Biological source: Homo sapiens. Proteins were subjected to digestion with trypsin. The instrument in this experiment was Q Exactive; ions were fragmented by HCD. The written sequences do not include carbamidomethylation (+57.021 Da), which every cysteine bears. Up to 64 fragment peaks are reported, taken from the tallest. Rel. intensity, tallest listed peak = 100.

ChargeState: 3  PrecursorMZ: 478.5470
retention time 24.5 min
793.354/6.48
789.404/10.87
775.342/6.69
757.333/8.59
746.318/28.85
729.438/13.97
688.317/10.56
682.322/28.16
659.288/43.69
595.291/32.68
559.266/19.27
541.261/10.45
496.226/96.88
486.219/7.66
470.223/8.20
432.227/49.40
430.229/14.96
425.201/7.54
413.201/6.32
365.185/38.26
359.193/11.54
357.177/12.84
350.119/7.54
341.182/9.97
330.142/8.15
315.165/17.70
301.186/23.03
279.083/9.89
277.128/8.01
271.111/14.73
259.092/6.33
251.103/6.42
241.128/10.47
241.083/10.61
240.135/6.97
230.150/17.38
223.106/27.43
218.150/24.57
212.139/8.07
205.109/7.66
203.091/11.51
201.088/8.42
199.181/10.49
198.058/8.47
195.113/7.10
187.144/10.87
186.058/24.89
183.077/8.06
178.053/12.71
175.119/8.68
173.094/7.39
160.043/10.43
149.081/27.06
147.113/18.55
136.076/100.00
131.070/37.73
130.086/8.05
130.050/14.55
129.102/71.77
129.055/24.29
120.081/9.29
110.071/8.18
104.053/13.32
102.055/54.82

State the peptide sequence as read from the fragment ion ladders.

The precursor ion (m/z 478.5470, charge 3+) has a neutral mass of 1432.619 Da.

The y series goes from the C-terminus, and its starting value is water plus a proton (19.018):
y1 147.113: +128.095 = K
y2 218.150: +71.037 = A
y3 365.185: +147.035 = M(+15.99)
y4 496.226: +131.041 = M
y5 659.288: +163.062 = Y
y6 746.318: +87.030 = S
End of the y ladder to MH+: 687.31 = an unread stretch

Reading the b ions from the N-terminus, with a proton (1.007) as the start:
b2 230.150: +229.143 = maybe K + T; order not shown
b3 359.193: +129.043 = E
b4 430.229: +71.036 = A
b5 559.266: +129.037 = E
b6 688.317: +129.051 = E
b7 775.342: +87.025 = S

These steps get as far as [229.143]EAEESYMM[+15.9949]AK, leaving the gaps open.

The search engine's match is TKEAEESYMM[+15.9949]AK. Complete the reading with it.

TK weighs 229.143, for the gap of 229.143.
The whole peptide comes to 1432.621 Da, against 1432.619 measured.

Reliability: fairly high, 95%
Peaks accounted for:
  102.055 immonium E
  104.053 immonium M
  129.102 y1-H2O+
  130.086 y1-NH3+
  136.076 immonium Y
  147.113 y1+
  173.094 int. EA-CO
  183.077 int. EA-H2O
  201.088 int. EA
  212.139 b2-H2O+
  218.150 y2+
  223.106 int. SY-CO
  230.150 b2+
  241.083 int. EE-H2O
  251.103 int. SY
  259.092 int. EE
  279.083 int. MM[+15.9949]
  301.186 y3-CH4SO+
  341.182 b3-H2O+
  350.119 int. MM[+15.9949]A
  359.193 b3+
  365.185 y3+
  413.201 b4-NH3+
  430.229 b4+
  432.227 y4-CH4SO+
  496.226 y4+
  541.261 b5-H2O+
  559.266 b5+
  595.291 y5-CH4SO+
  659.288 y5+
  682.322 y6-CH4SO+
  688.317 b6+
  746.318 y6+
  757.333 b7-H2O+
  775.342 b7+